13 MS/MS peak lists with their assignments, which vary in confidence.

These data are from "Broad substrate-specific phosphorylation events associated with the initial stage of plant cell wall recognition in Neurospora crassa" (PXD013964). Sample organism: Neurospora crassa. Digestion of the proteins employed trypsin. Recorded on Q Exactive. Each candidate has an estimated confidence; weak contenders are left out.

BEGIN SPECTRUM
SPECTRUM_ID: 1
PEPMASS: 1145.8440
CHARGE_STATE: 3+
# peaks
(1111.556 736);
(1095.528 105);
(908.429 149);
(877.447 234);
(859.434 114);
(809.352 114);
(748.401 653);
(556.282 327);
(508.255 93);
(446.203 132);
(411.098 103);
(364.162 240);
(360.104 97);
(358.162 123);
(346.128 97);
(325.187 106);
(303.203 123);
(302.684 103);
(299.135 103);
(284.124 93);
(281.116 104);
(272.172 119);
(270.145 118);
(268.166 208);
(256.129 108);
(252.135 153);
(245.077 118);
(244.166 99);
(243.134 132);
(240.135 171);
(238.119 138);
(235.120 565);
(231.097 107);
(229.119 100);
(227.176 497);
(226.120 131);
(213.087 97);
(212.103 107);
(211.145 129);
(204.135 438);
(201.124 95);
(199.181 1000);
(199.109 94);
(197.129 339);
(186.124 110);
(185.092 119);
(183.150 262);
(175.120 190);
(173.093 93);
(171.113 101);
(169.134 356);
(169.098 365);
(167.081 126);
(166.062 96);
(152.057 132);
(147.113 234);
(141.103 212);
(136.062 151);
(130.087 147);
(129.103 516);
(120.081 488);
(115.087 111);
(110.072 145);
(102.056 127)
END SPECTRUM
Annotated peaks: -
Match: not identified

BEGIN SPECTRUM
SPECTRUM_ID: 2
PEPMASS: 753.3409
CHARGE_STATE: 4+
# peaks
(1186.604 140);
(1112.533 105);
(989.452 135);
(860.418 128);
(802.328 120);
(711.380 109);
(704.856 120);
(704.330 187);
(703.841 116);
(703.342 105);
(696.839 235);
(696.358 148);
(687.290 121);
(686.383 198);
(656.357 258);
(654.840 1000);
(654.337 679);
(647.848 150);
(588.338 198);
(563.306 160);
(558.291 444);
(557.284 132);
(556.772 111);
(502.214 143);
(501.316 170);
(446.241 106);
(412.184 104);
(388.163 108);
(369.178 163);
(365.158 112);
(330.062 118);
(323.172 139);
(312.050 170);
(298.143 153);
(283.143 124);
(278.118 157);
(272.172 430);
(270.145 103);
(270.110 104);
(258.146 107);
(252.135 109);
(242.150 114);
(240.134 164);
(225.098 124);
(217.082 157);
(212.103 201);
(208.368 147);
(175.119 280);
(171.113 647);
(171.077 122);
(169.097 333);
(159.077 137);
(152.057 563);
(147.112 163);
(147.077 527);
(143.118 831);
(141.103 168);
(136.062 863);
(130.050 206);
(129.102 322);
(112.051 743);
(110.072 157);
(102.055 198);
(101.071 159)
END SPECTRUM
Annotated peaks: -
Match: no confident match

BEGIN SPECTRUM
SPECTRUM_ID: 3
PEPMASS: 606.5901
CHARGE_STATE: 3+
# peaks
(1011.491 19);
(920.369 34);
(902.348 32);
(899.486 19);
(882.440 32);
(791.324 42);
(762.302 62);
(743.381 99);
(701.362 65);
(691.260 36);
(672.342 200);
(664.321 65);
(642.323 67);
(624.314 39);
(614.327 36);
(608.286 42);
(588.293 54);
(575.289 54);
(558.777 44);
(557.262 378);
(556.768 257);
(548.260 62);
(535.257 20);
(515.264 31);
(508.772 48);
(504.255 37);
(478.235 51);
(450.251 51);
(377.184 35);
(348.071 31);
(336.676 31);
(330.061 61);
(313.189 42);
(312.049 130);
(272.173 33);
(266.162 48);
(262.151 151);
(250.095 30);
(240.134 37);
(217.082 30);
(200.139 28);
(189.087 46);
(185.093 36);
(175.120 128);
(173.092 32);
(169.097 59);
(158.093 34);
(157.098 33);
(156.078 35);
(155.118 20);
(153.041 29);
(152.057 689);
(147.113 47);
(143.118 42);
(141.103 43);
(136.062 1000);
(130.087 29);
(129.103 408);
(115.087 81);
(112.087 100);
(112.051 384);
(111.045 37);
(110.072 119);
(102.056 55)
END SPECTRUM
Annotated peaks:
175.120	y1 +R
262.151	y2 +S
377.184	y3 +D
478.235	y4 +T
200.139	b2 +KA
701.362	b9
158.093	y1-NH3
791.324	y7-H3PO4
920.369	y8-H3PO4
557.262	b13-H3PO4++
102.056	imm(E)
112.087	imm(R-NH3)
Match: KAATSGGAGVEDS(ph)ETDSR [0.95]
Modified residues: phosphorylation on S13

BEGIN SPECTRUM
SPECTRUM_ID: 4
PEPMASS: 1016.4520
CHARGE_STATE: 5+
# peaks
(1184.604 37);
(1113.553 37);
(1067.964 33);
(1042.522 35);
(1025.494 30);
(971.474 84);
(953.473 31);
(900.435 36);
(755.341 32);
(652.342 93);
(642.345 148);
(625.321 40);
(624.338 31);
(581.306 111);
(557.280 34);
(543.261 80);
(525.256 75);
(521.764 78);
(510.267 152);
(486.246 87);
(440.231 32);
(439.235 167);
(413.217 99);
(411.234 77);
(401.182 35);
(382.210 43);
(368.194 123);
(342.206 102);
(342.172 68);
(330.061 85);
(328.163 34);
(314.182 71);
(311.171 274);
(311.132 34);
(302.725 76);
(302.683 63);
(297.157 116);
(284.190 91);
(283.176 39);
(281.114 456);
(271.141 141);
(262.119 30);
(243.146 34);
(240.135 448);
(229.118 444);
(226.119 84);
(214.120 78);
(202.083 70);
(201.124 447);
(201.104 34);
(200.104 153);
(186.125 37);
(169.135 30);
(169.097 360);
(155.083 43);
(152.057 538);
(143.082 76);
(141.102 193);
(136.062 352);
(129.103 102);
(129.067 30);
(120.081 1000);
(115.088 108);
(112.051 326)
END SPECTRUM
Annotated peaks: -
Match: none found

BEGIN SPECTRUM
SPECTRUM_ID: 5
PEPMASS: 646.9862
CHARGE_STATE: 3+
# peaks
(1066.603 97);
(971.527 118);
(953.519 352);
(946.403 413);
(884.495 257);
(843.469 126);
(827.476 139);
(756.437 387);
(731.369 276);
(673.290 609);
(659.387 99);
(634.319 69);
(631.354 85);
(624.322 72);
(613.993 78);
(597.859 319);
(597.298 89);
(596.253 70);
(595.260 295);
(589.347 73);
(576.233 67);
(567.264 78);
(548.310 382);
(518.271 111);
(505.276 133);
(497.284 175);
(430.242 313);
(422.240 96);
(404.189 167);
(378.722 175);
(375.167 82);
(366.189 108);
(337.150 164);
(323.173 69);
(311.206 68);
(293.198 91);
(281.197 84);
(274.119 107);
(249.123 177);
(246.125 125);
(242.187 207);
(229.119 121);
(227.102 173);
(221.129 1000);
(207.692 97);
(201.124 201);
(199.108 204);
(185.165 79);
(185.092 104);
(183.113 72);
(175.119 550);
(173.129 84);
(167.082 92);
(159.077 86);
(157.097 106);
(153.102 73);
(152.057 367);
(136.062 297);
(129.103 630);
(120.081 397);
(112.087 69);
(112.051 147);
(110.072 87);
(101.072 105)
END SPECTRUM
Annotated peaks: -
Match: unassigned

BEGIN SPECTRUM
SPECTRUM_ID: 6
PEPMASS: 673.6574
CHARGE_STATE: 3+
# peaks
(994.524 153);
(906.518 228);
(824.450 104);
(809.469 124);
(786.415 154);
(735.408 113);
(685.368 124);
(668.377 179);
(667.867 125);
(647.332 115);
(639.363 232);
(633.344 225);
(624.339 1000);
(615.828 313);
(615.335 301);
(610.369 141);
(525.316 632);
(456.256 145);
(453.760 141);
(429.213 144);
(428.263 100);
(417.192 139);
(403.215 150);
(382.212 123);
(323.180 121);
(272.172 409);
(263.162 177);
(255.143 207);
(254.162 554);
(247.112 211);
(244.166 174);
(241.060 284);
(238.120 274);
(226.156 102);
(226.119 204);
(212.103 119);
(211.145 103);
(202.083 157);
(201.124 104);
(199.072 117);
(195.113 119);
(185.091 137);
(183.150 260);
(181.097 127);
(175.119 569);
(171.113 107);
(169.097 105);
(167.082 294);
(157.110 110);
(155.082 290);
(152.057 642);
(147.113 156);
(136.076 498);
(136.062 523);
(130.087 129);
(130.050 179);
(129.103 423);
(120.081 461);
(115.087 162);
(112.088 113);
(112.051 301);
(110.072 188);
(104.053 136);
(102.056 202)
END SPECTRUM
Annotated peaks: -
Match: not identified

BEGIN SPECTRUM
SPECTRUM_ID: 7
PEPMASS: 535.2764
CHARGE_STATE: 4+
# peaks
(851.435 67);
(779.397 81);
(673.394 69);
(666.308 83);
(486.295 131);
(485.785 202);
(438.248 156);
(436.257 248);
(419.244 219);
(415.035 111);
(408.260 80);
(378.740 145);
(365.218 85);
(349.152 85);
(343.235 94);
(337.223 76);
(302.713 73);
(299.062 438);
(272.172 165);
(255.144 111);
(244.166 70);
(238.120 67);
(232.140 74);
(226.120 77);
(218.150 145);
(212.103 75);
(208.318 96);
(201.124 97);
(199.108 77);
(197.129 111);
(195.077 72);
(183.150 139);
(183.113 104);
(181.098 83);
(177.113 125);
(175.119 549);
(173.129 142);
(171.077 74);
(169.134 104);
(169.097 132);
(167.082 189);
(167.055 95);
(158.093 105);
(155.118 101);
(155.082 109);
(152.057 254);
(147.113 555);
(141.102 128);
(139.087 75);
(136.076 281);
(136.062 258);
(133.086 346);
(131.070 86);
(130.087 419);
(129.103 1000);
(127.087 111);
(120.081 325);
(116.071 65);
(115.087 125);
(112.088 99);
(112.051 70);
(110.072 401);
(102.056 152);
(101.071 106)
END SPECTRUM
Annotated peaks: -
Match: no peptide assigned

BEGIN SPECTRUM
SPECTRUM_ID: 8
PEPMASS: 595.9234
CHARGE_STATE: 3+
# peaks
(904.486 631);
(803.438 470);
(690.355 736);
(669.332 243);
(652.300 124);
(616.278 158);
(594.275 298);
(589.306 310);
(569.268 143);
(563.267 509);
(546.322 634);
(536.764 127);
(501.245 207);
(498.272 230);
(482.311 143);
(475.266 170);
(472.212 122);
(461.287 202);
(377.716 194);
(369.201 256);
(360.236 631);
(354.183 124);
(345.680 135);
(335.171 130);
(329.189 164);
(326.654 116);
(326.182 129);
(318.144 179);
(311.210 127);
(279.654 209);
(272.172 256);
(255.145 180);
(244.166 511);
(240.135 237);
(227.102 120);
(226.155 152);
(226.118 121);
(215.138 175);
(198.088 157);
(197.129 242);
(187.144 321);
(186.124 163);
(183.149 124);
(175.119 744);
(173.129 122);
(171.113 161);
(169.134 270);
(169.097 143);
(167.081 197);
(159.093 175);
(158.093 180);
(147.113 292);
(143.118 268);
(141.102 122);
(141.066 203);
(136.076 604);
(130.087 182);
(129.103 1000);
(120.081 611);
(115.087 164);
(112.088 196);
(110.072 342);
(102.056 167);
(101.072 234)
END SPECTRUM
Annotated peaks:
175.119	y1 +R
501.245	y3 +YY
616.278	y4 +D
158.093	y1-NH3
536.764	b9-H3PO4++
594.275	b10-H3PO4++
329.189	a3
563.267	precursor-H3PO4+++
102.056	imm(E)
112.088	imm(R-NH3)
120.081	imm(F)
136.076	imm(Y)
Match: (ac)-ASRS(ph)RVEFDDYYR [0.20] / (ac)-AS(ph)RSRVEFDDYYR [0.15]
The site of the modification is ambiguous.

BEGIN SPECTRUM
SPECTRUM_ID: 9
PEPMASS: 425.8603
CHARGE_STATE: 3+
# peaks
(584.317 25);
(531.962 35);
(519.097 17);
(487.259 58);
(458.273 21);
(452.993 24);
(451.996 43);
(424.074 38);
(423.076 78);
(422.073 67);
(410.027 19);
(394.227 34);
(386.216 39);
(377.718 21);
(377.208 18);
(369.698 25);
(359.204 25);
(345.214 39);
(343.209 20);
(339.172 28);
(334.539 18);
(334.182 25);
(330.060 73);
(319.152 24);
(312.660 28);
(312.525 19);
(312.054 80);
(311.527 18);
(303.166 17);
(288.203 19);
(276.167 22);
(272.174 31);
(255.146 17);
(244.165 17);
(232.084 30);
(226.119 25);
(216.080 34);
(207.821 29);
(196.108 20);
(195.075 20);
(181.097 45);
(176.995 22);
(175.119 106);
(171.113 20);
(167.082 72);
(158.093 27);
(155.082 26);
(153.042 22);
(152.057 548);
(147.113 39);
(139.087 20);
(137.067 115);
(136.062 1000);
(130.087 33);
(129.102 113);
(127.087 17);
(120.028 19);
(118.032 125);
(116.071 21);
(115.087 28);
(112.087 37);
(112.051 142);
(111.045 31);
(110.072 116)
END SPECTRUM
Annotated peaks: -
Match: unidentified

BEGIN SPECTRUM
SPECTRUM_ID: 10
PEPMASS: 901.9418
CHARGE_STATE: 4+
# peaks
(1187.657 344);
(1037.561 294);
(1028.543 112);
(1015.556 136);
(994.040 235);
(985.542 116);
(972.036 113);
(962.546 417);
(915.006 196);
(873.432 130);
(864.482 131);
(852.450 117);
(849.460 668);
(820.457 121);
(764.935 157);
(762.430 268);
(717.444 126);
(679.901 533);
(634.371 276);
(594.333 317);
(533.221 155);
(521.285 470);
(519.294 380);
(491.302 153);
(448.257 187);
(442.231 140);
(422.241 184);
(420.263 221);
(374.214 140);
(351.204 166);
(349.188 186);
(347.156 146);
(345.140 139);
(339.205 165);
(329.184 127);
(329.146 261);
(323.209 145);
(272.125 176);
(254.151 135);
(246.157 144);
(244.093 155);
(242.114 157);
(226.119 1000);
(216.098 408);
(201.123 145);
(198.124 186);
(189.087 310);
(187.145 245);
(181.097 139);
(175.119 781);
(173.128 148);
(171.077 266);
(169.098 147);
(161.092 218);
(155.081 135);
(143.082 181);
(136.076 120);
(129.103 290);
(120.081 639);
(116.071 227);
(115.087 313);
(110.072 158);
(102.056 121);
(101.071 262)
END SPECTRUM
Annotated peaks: -
Match: no reliable match

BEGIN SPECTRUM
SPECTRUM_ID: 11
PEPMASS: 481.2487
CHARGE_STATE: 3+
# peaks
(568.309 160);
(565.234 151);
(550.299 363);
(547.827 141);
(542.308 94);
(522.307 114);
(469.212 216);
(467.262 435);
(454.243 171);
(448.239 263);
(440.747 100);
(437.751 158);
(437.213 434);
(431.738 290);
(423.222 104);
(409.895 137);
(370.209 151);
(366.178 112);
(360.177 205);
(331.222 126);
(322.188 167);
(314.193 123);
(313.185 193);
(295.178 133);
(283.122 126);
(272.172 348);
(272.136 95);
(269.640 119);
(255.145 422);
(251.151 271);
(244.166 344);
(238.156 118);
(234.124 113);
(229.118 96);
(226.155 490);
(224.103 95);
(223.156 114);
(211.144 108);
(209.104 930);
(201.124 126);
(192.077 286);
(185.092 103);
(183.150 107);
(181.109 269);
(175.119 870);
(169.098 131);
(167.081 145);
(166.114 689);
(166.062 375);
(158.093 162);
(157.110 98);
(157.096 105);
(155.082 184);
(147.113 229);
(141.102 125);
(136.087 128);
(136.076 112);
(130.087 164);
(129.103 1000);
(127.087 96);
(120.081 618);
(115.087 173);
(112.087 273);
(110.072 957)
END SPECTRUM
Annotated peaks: -
Match: unknown

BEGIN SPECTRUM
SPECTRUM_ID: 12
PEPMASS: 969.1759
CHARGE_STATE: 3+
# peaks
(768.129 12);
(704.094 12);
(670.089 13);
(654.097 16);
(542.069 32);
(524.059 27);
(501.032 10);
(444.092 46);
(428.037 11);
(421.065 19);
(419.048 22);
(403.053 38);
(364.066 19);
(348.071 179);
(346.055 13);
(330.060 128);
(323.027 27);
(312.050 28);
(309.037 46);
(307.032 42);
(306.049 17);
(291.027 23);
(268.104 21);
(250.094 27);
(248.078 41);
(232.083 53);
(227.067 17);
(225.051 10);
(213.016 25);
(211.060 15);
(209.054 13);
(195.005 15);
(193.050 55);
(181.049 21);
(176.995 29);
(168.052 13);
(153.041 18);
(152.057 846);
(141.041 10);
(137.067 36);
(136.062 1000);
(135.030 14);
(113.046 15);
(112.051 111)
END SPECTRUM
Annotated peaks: -
Match: unassigned

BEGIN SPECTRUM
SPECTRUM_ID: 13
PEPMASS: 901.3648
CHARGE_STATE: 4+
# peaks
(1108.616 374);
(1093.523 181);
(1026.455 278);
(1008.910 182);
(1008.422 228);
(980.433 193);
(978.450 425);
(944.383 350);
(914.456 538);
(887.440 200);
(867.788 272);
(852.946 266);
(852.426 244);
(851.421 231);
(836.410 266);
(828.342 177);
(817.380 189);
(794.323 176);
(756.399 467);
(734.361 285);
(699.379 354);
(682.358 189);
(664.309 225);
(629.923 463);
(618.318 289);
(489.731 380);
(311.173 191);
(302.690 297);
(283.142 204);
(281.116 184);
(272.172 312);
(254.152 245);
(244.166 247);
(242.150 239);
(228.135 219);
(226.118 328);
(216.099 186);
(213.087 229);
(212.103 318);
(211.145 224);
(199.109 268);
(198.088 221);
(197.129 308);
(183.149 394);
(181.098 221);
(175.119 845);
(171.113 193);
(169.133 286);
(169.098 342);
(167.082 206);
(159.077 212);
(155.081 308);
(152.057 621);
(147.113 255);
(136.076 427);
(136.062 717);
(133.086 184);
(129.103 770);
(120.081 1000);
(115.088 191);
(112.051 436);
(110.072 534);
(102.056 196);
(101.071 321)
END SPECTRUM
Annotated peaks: -
Match: unknown